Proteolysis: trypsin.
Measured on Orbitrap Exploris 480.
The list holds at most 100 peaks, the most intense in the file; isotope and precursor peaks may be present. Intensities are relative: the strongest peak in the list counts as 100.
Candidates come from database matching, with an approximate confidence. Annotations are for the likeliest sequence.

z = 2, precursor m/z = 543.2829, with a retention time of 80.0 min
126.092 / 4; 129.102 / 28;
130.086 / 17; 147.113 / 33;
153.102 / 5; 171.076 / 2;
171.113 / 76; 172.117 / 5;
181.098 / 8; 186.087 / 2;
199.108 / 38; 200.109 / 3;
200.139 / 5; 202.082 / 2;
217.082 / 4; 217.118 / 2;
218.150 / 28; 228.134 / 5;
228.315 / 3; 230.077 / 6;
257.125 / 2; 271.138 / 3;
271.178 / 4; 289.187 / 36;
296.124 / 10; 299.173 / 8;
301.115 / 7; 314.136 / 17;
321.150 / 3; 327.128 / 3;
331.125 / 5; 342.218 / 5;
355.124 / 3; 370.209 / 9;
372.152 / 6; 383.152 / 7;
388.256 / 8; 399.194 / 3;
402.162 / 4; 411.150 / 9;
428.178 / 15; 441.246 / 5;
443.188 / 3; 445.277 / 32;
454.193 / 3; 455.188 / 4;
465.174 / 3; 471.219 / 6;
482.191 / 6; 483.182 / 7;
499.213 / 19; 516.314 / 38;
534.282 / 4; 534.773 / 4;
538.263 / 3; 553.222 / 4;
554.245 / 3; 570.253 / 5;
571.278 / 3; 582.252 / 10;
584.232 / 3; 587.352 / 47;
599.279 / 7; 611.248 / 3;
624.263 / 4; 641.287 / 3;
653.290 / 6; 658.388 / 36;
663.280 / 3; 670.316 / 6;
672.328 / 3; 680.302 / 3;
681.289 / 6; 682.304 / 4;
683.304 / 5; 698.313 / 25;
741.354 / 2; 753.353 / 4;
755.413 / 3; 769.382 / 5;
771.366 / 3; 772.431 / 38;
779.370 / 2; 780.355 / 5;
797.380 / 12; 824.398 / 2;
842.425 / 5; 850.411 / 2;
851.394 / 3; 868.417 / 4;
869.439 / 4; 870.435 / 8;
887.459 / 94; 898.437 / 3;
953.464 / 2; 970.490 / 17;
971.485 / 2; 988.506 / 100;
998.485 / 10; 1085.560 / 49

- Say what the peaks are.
  147.113: y1 +K
218.150: y2 +A
289.187: y3 +A
388.256: y4 +V
445.277: y5 +G
516.314: y6 +A
587.352: y7 +A
658.388: y8 +A
772.431: y9 +N
887.459: y10 +D
988.506: y11 +T
199.108: b2 +PT
314.136: b3 +D
428.178: b4 +N
499.213: b5 +A
570.253: b6 +A
641.287: b7 +A
698.313: b8 +G
797.380: b9 +V
868.417: b10 +A
129.102: y1-H2O
130.086: y1-NH3
200.139: y2-H2O
271.178: y3-H2O
870.435: y10-NH3
970.490: y11-H2O
181.098: b2-H2O
296.124: b3-H2O
411.150: b4-NH3
482.191: b5-NH3
553.222: b6-NH3
624.263: b7-NH3
680.302: b8-H2O
681.289: b8-NH3
779.370: b9-H2O
780.355: b9-NH3
850.411: b10-H2O
851.394: b10-NH3
171.113: a2
471.219: a5
670.316: a8
769.382: a9
534.282: p-H2O++
534.773: p-NH3++
1085.560: p
186.087: internal NA
202.082: internal DN-CO
217.082: internal TD
228.134: internal AGV
230.077: internal DN
257.125: internal NAA
271.138: internal AAAG
299.173: internal AAGV
301.115: internal DNA
331.125: internal TDN
372.152: internal DNAA
402.162: internal TDNA
172.117: a2 isotope
200.109: b2 isotope
971.485: y11-H2O isotope

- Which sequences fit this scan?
  PTDNAAAGVAAK
How sure: 99%

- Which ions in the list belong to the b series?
  b2, b3, b4, b5, b6, b7, b8, b9 and b10.

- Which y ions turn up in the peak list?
  y1, y2, y3, y4, y5, y6, y7, y8, y9, y10 and y11.